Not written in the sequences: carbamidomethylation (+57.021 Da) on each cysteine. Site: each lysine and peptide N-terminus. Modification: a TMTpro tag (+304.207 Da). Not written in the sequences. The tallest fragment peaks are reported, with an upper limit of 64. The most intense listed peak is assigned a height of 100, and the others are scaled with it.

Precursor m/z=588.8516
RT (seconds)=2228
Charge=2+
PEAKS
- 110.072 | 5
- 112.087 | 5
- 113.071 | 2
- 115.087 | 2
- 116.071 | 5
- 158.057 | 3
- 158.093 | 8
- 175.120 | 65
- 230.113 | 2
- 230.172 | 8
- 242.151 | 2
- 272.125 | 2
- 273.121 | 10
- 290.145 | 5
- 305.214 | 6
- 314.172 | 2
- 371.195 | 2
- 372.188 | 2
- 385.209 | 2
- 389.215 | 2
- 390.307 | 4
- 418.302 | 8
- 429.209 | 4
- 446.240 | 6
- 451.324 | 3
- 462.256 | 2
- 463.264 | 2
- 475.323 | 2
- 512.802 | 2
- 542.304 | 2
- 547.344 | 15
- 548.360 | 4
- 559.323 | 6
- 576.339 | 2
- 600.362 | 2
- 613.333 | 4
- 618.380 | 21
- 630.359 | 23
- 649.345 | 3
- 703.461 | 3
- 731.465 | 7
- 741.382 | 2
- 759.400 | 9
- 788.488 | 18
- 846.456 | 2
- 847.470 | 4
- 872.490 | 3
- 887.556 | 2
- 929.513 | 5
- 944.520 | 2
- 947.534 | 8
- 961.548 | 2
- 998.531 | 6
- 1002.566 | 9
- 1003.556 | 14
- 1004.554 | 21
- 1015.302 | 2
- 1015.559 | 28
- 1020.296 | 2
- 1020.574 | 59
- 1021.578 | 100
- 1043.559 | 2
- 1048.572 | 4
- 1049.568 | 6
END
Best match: LEALGVDR
Match probability: 0.99
Mods: only the fixed ones | Share of listed intensity explained: 42% | Bonds covered: 7 of 7 | Measured neutral mass: 1175.689 Da | Order not fixed by the main ion series: none
Peak assignments:
112.087,imm. R-NH3
158.093,y1-NH3
175.120,y1
242.151,internal ALG
272.125,internal GVD
273.121,y2-NH3
290.145,y2
305.214,tag ion
314.172,internal EAL
371.195,internal EALG
372.188,y3-NH3
385.209,internal LGVD
389.215,y3
390.307,a1
418.302,b1
429.209,y4-NH3
446.240,y4
547.344,b2
559.323,y5
613.333,y6-NH3
618.380,b3
630.359,y6
731.465,b4
759.400,y7
788.488,b5
887.556,b6

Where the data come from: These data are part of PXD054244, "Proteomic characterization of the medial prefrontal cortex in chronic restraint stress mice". Material from Mus musculus was analysed. Sample conditions: material: medial prefrontal cortex. Peptides were generated by digestion with trypsin. Spectrometer: Orbitrap Fusion Lumos.